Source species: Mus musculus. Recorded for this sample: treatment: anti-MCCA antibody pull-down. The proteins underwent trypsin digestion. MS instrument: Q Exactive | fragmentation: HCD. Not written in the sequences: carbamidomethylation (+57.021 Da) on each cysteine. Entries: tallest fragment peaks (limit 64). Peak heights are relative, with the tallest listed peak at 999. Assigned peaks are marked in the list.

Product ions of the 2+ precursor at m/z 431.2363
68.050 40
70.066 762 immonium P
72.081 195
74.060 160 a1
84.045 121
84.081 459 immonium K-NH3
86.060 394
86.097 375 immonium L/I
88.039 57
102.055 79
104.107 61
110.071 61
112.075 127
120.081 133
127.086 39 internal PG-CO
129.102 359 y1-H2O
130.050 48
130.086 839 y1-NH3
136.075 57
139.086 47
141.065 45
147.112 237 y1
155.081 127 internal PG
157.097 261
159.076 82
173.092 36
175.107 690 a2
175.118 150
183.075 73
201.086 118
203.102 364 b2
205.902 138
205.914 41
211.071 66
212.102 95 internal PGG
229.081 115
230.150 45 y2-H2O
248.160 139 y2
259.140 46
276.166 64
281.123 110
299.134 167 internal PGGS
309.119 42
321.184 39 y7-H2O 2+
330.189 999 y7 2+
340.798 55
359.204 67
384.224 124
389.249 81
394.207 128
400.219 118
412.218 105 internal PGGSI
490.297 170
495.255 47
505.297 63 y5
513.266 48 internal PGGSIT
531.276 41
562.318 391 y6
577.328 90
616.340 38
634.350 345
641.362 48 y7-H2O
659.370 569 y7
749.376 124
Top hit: TTPGGSITK 0.99
Elemental formula: C36H64N10O14; Calculated monoisotopic mass: 860.4603 Da; Bonds covered: 5 of 8; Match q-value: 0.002; Order not fixed by the main ion series: G5-I7